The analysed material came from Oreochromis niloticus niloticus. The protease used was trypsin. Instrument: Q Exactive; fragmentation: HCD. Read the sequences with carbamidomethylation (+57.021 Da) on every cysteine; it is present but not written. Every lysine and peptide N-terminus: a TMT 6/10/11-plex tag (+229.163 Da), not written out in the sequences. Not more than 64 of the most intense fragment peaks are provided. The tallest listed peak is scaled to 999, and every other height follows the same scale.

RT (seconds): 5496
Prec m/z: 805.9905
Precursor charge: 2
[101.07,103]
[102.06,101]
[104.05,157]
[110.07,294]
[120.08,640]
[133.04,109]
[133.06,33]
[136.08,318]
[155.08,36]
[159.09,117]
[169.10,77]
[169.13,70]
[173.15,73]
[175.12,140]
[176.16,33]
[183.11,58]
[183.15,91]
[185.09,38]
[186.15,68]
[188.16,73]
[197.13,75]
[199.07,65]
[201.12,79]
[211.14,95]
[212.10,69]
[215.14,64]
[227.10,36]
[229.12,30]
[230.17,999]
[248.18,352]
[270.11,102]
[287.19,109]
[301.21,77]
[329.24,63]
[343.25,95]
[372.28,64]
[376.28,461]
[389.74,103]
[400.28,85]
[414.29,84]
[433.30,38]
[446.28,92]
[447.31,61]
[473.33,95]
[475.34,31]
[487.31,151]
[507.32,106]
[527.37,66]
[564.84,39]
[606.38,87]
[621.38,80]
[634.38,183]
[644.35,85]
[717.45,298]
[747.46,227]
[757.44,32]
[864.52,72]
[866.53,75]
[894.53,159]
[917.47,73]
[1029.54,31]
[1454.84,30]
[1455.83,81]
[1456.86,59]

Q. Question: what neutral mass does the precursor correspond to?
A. 1609.966 Da, obtained as 2 × (m/z − 1.00728).

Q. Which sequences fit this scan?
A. {"GLSFLFPLMK": "confident, 99%"}

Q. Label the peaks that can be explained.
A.
104.05: imm. M
120.08: imm. F
230.17: cleaved tag
287.19: b_1
372.28: a_2
376.28: y_1
400.28: b_2
487.31: b_3
507.32: y_2
606.38: a_4
634.38: b_4
717.45: y_4
747.46: b_5
864.52: y_5
866.53: a_6
894.53: b_6

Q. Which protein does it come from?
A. Eukaryotic translation initiation factor 4 gamma 2 (EIF4G2, I3JFC9), residues 674 to 683.

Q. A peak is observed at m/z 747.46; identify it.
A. Peak m/z 747.46 -> b_5: the first 5 residues (GLSFL), charge 1+.